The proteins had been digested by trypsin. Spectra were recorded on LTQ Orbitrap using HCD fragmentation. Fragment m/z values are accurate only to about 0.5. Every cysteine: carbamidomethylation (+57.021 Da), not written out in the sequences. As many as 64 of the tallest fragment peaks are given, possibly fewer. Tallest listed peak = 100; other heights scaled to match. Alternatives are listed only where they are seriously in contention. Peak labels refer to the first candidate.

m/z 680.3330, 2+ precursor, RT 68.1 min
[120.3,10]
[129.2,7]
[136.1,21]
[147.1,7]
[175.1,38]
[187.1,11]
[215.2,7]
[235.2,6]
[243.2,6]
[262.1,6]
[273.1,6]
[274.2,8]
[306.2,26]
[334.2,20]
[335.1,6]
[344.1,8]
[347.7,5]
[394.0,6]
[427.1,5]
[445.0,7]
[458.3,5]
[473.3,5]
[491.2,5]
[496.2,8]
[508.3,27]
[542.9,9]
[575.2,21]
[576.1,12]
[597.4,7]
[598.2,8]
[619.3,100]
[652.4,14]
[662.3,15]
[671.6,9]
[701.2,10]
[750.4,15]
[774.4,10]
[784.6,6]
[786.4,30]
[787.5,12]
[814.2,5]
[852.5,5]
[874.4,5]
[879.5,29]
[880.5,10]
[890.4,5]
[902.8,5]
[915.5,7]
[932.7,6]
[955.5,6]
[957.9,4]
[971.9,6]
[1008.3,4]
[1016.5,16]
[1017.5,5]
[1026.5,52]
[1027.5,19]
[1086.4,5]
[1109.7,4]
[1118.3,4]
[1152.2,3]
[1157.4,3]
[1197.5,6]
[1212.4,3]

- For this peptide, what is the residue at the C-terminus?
  R, that is, arginine.

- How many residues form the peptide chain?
  Peptide length = 10 residues.

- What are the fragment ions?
  y1 +R at 175.1, y2 +V at 274.2, y4 +PH at 508.3, y6 +NQ at 750.4, y7 +E at 879.5, y8 +F at 1026.5, y9 +W at 1212.4, b2 +FW at 334.2, b8 at 1086.4, y4-NH3 at 491.2, y5-NH3 at 619.3, a2 at 306.2, p-H2O++ at 671.6, y7 13C at 880.5, y8 13C at 1027.5

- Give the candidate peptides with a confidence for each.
  FWFENQPHVR - almost certain, 99%

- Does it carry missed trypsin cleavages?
  None present.

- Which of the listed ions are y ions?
  y1, y2, y4, y6, y7, y8 and y9.

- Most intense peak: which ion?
  The ion observed at m/z 619.3 is y5-NH3. It represents the last 5 residues (QPHVR), charge 1+ after loss of ammonia.

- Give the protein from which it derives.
  Transmembrane protein 182 (tmem182a, Q5CZV0), residues 92 to 101.